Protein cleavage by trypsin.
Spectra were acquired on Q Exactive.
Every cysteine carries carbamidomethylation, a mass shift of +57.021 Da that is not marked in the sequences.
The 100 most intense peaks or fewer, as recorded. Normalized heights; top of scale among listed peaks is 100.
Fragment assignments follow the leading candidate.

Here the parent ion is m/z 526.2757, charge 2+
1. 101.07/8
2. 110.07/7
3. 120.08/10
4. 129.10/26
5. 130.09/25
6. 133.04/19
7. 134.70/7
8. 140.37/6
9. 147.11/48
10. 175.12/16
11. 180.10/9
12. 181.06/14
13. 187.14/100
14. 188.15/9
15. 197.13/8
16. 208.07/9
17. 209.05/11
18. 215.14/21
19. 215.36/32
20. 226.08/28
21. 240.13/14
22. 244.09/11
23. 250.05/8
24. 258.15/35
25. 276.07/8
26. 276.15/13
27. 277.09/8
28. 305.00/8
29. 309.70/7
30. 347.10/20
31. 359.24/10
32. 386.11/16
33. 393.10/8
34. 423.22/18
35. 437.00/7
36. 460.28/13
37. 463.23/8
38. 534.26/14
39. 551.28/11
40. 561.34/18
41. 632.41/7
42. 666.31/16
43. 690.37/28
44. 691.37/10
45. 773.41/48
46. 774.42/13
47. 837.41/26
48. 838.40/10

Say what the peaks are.
175.12 is y1 | 359.24 is y3 | 460.28 is y4 | 561.34 is y5 | 690.37 is y6 | 837.41 is y7 | 215.14 is b2 | 773.41 is y7-CH4SO | 197.13 is b2-H2O | 187.14 is a2 | 188.15 is a2 iso1 | 774.42 is y7-CH4SO iso1

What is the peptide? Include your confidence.
TLM[Oxidation]ETTLAR
How sure: 99%

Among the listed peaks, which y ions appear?
y1, y3, y4, y5, y6 and y7.